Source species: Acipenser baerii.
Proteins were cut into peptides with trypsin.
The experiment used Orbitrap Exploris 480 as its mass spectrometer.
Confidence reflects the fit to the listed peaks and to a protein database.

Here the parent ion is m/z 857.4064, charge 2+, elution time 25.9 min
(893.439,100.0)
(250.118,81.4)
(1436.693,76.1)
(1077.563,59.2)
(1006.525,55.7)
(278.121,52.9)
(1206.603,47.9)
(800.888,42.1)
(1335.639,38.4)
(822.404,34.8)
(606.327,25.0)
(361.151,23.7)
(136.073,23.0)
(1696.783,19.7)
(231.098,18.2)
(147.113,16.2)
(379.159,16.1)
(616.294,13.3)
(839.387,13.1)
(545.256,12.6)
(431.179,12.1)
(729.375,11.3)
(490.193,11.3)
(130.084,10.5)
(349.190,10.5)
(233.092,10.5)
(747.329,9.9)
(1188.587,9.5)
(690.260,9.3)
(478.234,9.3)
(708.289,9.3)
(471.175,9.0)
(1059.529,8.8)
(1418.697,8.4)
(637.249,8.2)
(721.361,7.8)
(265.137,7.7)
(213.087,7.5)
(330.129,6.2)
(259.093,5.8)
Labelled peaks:
- y1 +K, 147.113
- y3 +AM, 349.190
- y4 +E, 478.234
- y5 +K, 606.327
- y6 +D, 721.361
- y7 +T, 822.404
- y8 +A, 893.439
- y9 +I, 1006.525
- y10 +A, 1077.563
- y11 +E, 1206.603
- y12 +E, 1335.639
- y13 +T, 1436.693
- b3 +NYT, 379.159
- b5 +EE, 637.249
- b6 +A, 708.289
- y1-NH3, 130.084
- y11-H2O, 1188.587
- y13-H2O, 1418.697
- b3-H2O, 361.151
- b4-H2O, 490.193
- a2, 250.118
- internal TE-H2O, 213.087
- internal TE, 231.098
- internal EE, 259.093
- internal EEA, 330.129
- internal TEEA, 431.179
- imm. Y, 136.073
Interpretation: NYTEEAIATDKEAMK
Probability: 0.99
Mass error: +3.2 ppm
Explained intensity: 77%
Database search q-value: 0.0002
Precursor neutral mass: 1712.798 Da
Residues whose order the peaks leave open: N1-Y2, A13-M14